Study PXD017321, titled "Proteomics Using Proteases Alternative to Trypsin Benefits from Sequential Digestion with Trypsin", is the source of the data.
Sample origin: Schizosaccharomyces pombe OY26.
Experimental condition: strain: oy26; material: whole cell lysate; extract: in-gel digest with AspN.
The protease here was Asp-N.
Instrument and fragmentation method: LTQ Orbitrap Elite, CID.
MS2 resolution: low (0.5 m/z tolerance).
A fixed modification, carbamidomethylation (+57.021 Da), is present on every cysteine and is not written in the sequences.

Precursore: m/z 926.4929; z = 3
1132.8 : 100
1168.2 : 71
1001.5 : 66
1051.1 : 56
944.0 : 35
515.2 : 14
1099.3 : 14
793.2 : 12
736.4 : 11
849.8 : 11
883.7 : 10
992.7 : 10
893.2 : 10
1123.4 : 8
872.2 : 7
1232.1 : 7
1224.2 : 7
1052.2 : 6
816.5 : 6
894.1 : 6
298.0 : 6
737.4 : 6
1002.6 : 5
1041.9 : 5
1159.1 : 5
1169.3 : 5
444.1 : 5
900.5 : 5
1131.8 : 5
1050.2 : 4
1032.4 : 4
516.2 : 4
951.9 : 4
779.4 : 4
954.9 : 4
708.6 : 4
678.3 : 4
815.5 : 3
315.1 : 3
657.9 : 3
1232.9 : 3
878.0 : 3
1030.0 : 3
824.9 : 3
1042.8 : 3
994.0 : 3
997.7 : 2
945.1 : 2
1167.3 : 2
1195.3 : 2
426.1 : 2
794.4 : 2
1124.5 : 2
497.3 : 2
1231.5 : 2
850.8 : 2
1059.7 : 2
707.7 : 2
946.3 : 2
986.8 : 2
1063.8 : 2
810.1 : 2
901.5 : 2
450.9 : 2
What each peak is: 900.5: y9, 736.4: y15 2+, 793.2: y16 2+, 849.8: y17 2+, 893.2: y18 2+, 944.0: y19 2+, 1001.5: y20 2+, 1051.1: y21 2+, 883.7: y25 3+, 444.1: b3, 515.2: b4, 678.3: b5, 516.2: b4 isotope, 901.5: y9 isotope
First choice: (ac)-SWQAYVDTSLLGTGKIDRAAIVSRAG
P(correct): 0.90
Other contenders: nothing close
Calculated mass: 2776.4508 Da
Precursor error: +2.2 ppm
Cleavages seen: 11 of 25
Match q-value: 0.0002
Protein: Profilin (cdc3, P39825)
Location: 2-27
Observed mass: 2776.457 Da
Order not fixed by the main ion series: W2-Q3, G12-D17, R18-G26